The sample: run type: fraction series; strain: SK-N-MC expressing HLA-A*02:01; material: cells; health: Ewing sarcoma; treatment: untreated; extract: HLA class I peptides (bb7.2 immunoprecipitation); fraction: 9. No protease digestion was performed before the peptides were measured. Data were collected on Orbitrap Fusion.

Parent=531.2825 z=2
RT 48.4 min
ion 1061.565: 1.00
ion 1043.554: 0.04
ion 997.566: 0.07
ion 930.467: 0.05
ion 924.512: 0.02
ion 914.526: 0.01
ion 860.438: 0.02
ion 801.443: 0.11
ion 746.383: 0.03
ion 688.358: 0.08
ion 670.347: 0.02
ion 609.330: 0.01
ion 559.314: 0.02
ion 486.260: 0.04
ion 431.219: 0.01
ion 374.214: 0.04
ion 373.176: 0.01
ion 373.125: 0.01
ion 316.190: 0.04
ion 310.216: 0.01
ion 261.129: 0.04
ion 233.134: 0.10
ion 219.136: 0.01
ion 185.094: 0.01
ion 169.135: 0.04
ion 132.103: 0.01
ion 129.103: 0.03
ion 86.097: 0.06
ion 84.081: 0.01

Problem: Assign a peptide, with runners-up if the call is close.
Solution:
1) M[Oxidation]LIEKDPSL [firm, 99%]

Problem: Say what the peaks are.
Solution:
ion	m/z
y(1)	132.103
y(2)	219.136
y(3)	316.190
y(4)	431.219
y(5)	559.314
y(6)	688.358
y(7)	801.443
y(8)	914.526
b(2)	261.129
b(3)	374.214
b(6)	746.383
b(8)	930.467
y(6)-H2O	670.347
b(3)-CH4SO	310.216
a(2)	233.134
precursor	1061.565
int(EKD)	373.176
int(IEKD)	486.260
Imm-K-NH3	84.081
Imm-L/I	86.097

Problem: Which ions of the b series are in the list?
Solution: b2, b3, b6 and b8.

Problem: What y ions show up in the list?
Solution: y1, y2, y3, y4, y5, y6, y7 and y8.

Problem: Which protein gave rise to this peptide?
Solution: Periphilin-1 (PPHLN1, Q8NEY8), residues 318 to 326.

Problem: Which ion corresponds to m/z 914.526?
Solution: The peak at m/z 914.526 is y(8): the last 8 residues (LIEKDPSL), charge 1+.